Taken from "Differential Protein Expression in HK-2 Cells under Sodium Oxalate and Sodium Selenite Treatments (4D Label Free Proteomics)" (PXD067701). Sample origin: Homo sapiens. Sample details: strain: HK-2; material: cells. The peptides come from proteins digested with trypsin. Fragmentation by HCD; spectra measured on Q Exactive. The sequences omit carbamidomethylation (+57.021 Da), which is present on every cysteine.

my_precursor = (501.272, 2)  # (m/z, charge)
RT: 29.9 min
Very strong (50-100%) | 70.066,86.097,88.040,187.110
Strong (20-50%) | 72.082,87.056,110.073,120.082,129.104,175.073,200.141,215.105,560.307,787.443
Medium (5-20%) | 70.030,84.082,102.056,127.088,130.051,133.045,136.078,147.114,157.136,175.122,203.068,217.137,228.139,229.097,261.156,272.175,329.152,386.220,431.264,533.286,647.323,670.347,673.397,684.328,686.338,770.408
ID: DVNLEGLGGK
Assignment confidence: confident
Mods: none | Elemental formula: C42H72N12O16 | Explained intensity: 63% | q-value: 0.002 | Neutral mass: 1000.529 Da
Peak labels: 147.114 (y1); 261.156 (y3); 431.264 (y5); 560.307 (y6); 673.397 (y7); 787.443 (y8); 215.105 (b2); 329.152 (b3); 129.104 (y1-H2O); 770.408 (y8-NH3); 88.040 (a1); 187.110 (a2); 200.141 (internal NL-CO); 228.139 (internal NL); 72.082 (V immonium); 84.082 (K-NH3 immonium); 86.097 (L/I immonium); 87.056 (N immonium); 102.056 (E immonium)